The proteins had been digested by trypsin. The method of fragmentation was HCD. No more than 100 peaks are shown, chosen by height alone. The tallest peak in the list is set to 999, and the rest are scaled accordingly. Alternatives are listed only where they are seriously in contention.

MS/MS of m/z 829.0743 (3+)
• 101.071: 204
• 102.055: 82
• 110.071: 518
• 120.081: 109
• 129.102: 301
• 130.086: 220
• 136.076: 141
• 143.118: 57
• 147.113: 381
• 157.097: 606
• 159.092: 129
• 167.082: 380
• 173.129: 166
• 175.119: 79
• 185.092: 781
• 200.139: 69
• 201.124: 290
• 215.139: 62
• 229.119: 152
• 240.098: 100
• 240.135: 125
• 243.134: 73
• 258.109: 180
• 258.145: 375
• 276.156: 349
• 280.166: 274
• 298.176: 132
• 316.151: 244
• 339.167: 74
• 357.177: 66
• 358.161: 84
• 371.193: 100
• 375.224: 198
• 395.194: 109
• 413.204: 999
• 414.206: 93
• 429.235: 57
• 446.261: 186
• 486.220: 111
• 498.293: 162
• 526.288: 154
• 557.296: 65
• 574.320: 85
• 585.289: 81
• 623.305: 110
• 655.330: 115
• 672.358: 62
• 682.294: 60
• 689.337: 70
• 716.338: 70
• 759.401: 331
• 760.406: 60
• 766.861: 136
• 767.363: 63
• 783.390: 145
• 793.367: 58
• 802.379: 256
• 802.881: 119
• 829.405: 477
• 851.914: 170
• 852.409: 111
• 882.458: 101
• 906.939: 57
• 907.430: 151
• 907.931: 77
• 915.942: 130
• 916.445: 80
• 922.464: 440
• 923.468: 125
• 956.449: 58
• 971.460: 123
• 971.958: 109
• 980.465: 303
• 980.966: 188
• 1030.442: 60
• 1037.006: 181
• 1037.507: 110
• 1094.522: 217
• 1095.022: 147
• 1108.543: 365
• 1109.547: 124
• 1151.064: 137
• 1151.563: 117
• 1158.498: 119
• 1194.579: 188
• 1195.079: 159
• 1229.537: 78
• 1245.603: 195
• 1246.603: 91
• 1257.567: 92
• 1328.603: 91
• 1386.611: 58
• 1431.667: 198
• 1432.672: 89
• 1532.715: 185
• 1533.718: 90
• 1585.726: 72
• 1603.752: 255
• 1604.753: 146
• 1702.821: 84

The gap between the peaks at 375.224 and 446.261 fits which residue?
The difference is 71.037, which corresponds to alanine (A), residue mass 71.037.

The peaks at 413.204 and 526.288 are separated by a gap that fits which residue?
The gap is 113.084, which matches leucine or isoleucine (L/I), residue mass 113.084.

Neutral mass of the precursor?
(m/z − 1.00728) × 3 = 2484.201 Da.

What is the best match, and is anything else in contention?
PSLDIEQVATGEHWYGQQAVEK (99%)

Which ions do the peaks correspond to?
Imm-Q 101.071
Imm-E 102.055
Imm-H 110.071
y1-18 129.102
y1-17 130.086
Imm-Y 136.076
y1 147.113
a2 157.097
Imm-W 159.092
b2-18 167.082
int SL-28 173.129
b2 185.092
int SL 201.124
int IE-28 215.139
int LD 229.119
int EQ-18 240.098
int IE 243.134
int EQ 258.109
y2-18 258.145
y2 276.156
b3-18 280.166
b3 298.176
int SLD 316.151
int EQV-18 339.167
int EQV 357.177
int DIE 358.161
int IEQ 371.193
y3 375.224
b4-18 395.194
b4 413.204
b4 13C 414.206
y4-17 429.235
y4 446.261
int DIEQ 486.220
a5 498.293
b5 526.288
y5-17 557.296
y5 574.320
y10^2 623.305
b6 655.330
b13^2 689.337
y12^2 716.338
y7 759.401
y7 13C 760.406
y13^2 766.861
y13^2 13C 767.363
b7 783.390
y14-18^2 793.367
y14^2 802.379
y14^2 13C 802.881
y15^2 851.914
y15^2 13C 852.409
b8 882.458
y16-18^2 906.939
y16-17^2 907.430
y16-17^2 13C 907.931
y16^2 915.942
y16^2 13C 916.445
y8 922.464
y8 13C 923.468
b17^2 956.449
y17-18^2 971.460
y17-18^2 13C 971.958
y17^2 980.465
y17^2 13C 980.966
y18^2 1037.006
y18^2 13C 1037.507
y19^2 1094.522
y19^2 13C 1095.022
y9 1108.543
y9 13C 1109.547
y20^2 1151.064
y20^2 13C 1151.563
y21^2 1194.579
y21^2 13C 1195.079
y10 1245.603
y10 13C 1246.603
y12 1431.667
y12 13C 1432.672
y13 1532.715
y13 13C 1533.718
y14 1603.752
y14 13C 1604.753
y15 1702.821

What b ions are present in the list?
b2, b3, b4, b5, b6, b7, b8, b13 and b17.

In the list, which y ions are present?
y1, y2, y3, y4, y5, y7, y8, y9, y10, y12, y13, y14, y15, y16, y17, y18, y19, y20 and y21.

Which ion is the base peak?
The peak at m/z 413.204 is assigned to b4, which represents the first 4 residues (PSLD), charge 1+.